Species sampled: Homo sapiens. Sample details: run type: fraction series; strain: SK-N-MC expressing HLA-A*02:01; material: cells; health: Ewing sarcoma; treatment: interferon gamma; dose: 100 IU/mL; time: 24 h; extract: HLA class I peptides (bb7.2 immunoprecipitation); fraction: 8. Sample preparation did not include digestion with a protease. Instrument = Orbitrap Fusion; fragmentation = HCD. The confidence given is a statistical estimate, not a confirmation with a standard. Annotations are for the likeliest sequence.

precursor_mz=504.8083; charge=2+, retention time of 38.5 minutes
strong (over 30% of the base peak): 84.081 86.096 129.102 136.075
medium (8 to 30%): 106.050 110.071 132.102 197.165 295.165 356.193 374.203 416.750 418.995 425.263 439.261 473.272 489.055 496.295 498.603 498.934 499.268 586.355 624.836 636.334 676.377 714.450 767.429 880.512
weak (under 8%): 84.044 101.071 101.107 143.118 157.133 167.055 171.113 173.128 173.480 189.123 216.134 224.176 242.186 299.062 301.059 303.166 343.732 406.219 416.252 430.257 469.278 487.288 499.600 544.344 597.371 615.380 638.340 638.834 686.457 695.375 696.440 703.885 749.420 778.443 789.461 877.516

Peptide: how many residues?
Length: 9 residues.

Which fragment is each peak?
| m/z | ion |
|---|---|
| 132.102 | y(1) |
| 295.165 | y(2) |
| 767.429 | y(7) |
| 880.512 | y(8) |
| 242.186 | b(2) |
| 416.252 | b(4) |
| 544.344 | b(5) |
| 615.380 | b(6) |
| 714.450 | b(7) |
| 877.516 | b(8) |
| 439.261 | b(8)++ |
| 749.420 | y(7)-H2O |
| 224.176 | b(2)-H2O |
| 597.371 | b(6)-H2O |
| 696.440 | b(7)-H2O |
| 430.257 | b(8)-H2O++ |
| 101.107 | a(1) |
| 686.457 | a(7) |
| 496.295 | p-NH3++ |
| 303.166 | SSK internal |
| 374.203 | SSKA internal |
| 84.081 | imm K-NH3 |
| 86.096 | imm L/I |
| 136.075 | imm Y |

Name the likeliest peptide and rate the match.
1. KLSSKAVYL (0.99)

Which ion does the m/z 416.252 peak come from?
m/z 416.252 corresponds to b(4), i.e. the first 4 residues (KLSS), charge 1+.

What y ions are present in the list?
y1, y2, y7 and y8.

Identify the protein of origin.
Rho guanine nucleotide exchange factor 19 (ARHGEF19, Q8IW93), residues 614 to 622.

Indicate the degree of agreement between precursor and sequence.
Error in ppm: +0.5 (calculated m/z 504.8080).